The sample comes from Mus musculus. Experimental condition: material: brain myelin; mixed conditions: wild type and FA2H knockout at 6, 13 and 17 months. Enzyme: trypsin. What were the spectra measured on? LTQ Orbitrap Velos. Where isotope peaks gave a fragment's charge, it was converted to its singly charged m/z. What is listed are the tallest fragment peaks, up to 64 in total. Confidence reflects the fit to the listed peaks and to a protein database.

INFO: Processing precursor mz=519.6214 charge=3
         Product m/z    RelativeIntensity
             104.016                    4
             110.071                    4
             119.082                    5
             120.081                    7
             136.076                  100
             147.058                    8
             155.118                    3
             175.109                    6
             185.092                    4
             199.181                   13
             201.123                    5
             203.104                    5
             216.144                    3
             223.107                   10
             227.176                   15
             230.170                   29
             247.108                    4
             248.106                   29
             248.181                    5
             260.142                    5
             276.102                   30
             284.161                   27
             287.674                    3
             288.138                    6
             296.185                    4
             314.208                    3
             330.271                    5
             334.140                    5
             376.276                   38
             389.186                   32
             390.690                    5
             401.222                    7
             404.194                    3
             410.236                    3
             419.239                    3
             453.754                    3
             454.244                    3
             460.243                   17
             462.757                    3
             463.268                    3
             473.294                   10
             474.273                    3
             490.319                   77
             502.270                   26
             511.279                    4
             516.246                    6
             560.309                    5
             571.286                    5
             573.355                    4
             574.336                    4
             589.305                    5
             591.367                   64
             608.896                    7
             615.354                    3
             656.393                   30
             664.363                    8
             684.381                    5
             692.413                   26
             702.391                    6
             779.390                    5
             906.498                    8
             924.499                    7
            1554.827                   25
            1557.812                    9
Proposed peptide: TC[+71.0371]LLISYTTNK[+229.1629]
Certainty: 99%
Other candidates: none found
Monoisotopic mass: 1555.8483 Da
Precursor mass error: -3.8 ppm
Explained intensity: 70%
Cleavages seen: 9 of 10
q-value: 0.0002
Protein: Cell division control protein 42 homolog (Cdc42, P60766)
Residues: 17-27
Organism: Mus musculus
Precursor neutral mass: 1555.842 Da
Peaks accounted for:
| m/z | ion |
|---|---|
| 376.276 | y1+ |
| 490.319 | y2+ |
| 591.367 | y3+ |
| 296.185 | y3++ |
| 692.413 | y4+ |
| 276.102 | b2+ |
| 389.186 | b3+ |
| 502.270 | b4+ |
| 615.354 | b5+ |
| 702.391 | b6+ |
| 473.294 | y2-NH3+ |
| 573.355 | y3-H2O+ |
| 574.336 | y3-NH3+ |
| 287.674 | y3-NH3++ |
| 419.239 | y5-H2O++ |
| 924.499 | y6-H2O+ |
| 462.757 | y6-H2O++ |
| 684.381 | b6-H2O+ |
| 248.106 | a2+ |
| 474.273 | a4+ |
| 175.109 | internal-TT-CO |
| 185.092 | internal-TT-H2O |
| 199.181 | internal-LL-CO |
| 201.123 | internal-IS |
| 203.104 | internal-TT |
| 227.176 | internal-LL |
| 260.142 | internal-C[+71.0371]L-CO |
| 288.138 | internal-C[+71.0371]L |
| 314.208 | internal-LIS |
| 401.222 | internal-C[+71.0371]LL |
| 136.076 | imm(Y) |
| 230.170 | cleaved tag |